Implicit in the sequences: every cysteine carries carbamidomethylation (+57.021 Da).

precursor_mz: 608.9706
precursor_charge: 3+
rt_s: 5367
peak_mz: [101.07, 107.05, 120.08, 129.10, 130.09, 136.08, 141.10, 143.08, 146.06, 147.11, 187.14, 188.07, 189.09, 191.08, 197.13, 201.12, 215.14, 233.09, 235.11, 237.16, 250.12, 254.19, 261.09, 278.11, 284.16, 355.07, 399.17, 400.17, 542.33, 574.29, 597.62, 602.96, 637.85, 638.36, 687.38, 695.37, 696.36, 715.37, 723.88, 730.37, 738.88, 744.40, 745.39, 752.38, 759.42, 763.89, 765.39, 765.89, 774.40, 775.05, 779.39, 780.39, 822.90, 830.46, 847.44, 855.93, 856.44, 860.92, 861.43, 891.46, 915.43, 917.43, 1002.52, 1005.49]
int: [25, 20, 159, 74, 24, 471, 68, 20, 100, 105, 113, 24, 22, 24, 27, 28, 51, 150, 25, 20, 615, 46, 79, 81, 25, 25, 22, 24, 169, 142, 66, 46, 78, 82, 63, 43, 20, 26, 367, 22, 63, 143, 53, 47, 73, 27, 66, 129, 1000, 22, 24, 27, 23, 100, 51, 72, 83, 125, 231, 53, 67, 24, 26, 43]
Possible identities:
* NYTGDRLNFGLAREQA 0.99
Mods: none
Calculated monoisotopic mass: 1823.8915 Da
Backbone bonds with an ion: 10 of 15
Measured neutral mass: 1823.890 Da
Stretches of unproven order: R6-L7, A12-A16
Peak assignments:
- Q immonium, 101.07
- F immonium, 120.08
- Y immonium, 136.08
- a2, 250.12
- b2-17, 261.09
- b2, 278.11
- y5, 574.29
- p-18^3+, 602.96
- y11^2+, 637.85
- y6, 687.38
- y12^2+, 695.37
- y13-17^2+, 715.37
- y13^2+, 723.88
- y7, 744.40
- y14-18^2+, 765.39
- y14-17^2+, 765.89
- y14^2+, 774.40
- y15^2+, 855.93
- y8, 891.46
- b8-17, 917.43
- y9, 1005.49

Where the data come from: The sample material stems from Homo sapiens. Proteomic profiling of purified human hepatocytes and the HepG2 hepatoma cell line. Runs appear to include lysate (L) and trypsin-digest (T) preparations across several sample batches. Sample details: method: Q Exactive, LC-MS/MS. Frag. method: HCD.